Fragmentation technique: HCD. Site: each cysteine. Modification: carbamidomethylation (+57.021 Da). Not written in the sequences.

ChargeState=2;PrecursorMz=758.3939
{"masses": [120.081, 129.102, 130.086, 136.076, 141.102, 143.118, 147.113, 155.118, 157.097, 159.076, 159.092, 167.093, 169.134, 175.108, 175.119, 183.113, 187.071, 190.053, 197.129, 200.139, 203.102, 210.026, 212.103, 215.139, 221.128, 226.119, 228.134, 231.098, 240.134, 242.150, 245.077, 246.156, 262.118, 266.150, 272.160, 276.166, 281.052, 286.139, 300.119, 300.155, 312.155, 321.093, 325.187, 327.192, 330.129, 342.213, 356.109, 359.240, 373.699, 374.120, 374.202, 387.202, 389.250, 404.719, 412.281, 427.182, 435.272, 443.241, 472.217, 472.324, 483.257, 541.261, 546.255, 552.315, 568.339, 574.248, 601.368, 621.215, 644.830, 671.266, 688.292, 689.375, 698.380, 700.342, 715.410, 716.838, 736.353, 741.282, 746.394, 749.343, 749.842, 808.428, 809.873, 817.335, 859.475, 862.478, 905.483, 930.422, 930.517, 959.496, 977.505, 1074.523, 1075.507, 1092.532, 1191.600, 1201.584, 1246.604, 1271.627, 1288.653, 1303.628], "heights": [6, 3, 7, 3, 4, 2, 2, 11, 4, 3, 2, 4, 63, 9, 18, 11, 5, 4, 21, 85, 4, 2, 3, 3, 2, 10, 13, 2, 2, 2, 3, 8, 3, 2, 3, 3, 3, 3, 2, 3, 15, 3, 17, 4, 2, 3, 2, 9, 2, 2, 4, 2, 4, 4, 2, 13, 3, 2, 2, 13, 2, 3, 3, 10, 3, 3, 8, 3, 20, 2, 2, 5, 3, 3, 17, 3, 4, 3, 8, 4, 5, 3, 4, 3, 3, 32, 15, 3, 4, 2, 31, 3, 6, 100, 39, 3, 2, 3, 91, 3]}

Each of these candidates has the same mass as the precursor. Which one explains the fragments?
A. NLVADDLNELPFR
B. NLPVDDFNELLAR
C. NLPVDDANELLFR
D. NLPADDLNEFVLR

Option B.

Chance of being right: 0.99
Labelled peaks: {"Imm-F": 120.08, "int(PV-CO)": 169.13, "y1": 175.12, "int(PV)": 197.13, "a2": 200.14, "b2": 228.13, "y2": 246.16, "int(FN)": 262.12, "int(PVD)": 312.16, "b3": 325.19, "int(VDD)": 330.13, "y3-NH3": 342.21, "y3": 359.24, "int(PVDD)": 427.18, "y4": 472.32, "int(PVDDF)": 574.25, "y5": 601.37, "y11^2": 644.83, "int(PVDDFN)": 688.29, "y6-NH3": 698.38, "y6": 715.41, "y7": 862.48, "y8-H2O": 959.50, "y8": 977.51, "y9-H2O": 1074.52, "y9-NH3": 1075.51, "y9": 1092.53, "y10": 1191.60, "y11-NH3": 1271.63, "y11": 1288.65}